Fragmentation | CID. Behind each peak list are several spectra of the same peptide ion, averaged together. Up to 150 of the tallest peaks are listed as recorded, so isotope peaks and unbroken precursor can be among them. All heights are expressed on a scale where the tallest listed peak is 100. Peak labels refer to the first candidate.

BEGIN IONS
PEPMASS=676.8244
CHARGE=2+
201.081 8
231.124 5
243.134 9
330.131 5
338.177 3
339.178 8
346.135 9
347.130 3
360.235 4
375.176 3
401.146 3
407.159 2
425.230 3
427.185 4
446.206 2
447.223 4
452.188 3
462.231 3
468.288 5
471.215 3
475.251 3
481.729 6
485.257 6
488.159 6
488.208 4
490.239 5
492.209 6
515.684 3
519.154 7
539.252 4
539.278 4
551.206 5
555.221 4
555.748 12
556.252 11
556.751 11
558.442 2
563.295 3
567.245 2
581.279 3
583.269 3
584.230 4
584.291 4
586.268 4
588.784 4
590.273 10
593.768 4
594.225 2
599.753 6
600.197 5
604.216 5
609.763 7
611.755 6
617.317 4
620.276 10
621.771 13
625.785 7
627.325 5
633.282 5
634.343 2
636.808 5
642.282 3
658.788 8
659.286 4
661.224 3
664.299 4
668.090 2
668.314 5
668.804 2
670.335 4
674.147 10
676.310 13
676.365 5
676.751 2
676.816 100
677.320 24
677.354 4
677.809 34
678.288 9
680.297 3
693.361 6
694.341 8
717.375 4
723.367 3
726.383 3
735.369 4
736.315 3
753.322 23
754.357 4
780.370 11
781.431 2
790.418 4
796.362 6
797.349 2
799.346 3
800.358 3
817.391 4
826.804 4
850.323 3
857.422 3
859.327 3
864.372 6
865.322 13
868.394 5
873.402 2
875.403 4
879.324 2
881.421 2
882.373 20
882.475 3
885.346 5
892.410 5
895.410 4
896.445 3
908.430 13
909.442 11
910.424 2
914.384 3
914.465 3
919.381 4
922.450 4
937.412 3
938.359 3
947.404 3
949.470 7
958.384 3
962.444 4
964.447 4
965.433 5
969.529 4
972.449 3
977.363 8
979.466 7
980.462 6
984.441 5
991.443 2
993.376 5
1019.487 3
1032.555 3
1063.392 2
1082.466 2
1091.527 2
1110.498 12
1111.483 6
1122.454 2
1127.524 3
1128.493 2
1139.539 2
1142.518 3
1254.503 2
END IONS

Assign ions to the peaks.
prec++ 676.816, prec++ isotope 677.320, y7+ 908.430, y9+ 1110.498, y9++ 555.748, y7+ isotope 909.442, y9++ isotope 556.252, y6+ 780.370, y9++ 2nd isotope 556.751, y10++ 620.276, b2+ 243.134, y8+ 979.466, y5+ 693.361, y9+ isotope 1111.483, y10-NH3++ 611.755, y8-NH3++ 481.729, y3+ 485.257, y8+ isotope 980.462, y8++ 490.239, b8+ 868.394, prec-NH3++ 668.314, y8-NH3+ 962.444, b4-H2O+ 427.185, y4-NH3+ 539.252, y2+ 338.177, b6-H2O+ 642.282, y7-NH3++ 446.206, b7+ 797.349

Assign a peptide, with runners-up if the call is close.
IEMAQSHAFYR [0.99]

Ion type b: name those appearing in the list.
b2, b7 and b8.